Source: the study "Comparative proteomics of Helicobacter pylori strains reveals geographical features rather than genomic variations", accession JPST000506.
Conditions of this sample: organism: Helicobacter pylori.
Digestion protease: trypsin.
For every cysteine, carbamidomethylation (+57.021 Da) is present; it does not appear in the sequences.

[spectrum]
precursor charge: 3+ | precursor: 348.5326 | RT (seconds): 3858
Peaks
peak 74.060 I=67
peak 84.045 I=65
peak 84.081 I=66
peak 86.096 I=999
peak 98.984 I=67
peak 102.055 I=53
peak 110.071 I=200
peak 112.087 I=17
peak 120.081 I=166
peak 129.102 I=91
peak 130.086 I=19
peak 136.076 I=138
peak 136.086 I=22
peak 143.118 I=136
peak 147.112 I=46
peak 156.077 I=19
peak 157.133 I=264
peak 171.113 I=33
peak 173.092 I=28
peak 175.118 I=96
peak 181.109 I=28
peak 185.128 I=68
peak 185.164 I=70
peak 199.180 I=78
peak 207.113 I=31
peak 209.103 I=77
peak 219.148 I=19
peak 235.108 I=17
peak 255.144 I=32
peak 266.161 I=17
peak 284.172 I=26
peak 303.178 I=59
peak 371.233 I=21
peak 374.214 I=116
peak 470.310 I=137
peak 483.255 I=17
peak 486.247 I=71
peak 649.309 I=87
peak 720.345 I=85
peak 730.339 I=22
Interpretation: TAVVEGLAQR
Match probability: 95%
Alternatives: nothing close
Mods: none
Chemical formula: C44H78N14O15
Monoisotopic mass: 1042.5771 Da
Error: -1.1 ppm
Explained intensity: 41%
Bond coverage: 5 of 9
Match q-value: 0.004
Protein: Chaperone protein ClpB (clpB, P71404)
Measured neutral mass: 1042.576 Da
Stretches of unproven order: T1-A2, E5-L7
Fragment annotation: 175.118 -> y1 | 303.178 -> y2 | 374.214 -> y3 | 173.092 -> b2 | 371.233 -> b4 | 74.060 -> a1 | 84.045 -> immonium E-H2O | 86.096 -> immonium L/I | 102.055 -> immonium E | 112.087 -> immonium R-NH3